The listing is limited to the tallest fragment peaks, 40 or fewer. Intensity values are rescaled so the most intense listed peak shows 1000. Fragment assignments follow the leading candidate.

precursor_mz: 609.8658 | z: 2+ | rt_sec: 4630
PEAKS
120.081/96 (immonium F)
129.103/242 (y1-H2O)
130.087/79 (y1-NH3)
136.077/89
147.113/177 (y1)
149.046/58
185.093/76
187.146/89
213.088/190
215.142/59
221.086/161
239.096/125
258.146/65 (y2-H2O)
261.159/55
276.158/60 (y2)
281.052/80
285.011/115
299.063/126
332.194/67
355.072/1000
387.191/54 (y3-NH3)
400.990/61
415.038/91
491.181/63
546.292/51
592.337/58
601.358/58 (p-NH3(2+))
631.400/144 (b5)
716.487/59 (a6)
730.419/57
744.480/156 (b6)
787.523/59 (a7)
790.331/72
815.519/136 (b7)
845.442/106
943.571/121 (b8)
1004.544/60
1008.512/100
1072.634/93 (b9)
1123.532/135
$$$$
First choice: RITFLIAQEK
Estimated confidence: 99%
Modifications: none; Elemental formula: C56H95N15O15; Precursor error: +3.1 ppm; Protein: Acetyl-CoA carboxylase 2 (ACACB, O00763); Organism: Homo sapiens; Neutral mass: 1217.717 Da; Stretches of unproven order: R1-L5

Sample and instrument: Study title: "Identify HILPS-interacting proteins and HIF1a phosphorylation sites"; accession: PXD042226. The analysed material came from Homo sapiens. Protein digestion was performed with trypsin. Precursors were fragmented using HCD; instrument: Q Exactive.